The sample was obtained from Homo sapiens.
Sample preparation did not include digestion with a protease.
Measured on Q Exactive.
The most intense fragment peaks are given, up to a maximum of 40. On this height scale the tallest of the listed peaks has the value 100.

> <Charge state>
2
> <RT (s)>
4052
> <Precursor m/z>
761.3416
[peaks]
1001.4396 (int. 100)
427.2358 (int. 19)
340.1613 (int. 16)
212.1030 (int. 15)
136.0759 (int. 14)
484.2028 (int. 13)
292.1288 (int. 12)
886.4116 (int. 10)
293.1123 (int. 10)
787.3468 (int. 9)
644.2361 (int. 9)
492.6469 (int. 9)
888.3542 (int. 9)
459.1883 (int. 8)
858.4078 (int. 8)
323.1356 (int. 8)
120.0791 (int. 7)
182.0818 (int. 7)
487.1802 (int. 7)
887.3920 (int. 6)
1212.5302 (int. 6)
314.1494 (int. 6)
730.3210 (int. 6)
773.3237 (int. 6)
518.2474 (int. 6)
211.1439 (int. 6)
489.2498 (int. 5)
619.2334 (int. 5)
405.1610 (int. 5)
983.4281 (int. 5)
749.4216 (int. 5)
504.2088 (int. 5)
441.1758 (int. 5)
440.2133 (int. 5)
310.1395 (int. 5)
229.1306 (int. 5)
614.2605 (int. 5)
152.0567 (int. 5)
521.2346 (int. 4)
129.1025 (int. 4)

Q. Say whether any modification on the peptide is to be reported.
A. None to report.

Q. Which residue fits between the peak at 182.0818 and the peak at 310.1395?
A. The spacing comes out at 128.0577. That corresponds to glutamine (Q), residue mass 128.0586.

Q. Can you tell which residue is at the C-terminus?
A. Tyrosine [Y].

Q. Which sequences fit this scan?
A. GIPFCPDGVDPNQY (99%)

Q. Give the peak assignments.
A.
immonium F	120.0791
immonium Y	136.0759
y1	182.0818
int(IP)	211.1439
int(PN)	212.1030
y2-18	292.1288
y2-17	293.1123
y2	310.1395
int(PNQ)	340.1613
int(PDGVD)	484.2028
y4-17	504.2088
b5	518.2474
y4	521.2346
y5-17	619.2334
b7	730.3210
b8	787.3468
b9	886.4116
b10-18	983.4281
b10	1001.4396
b12	1212.5302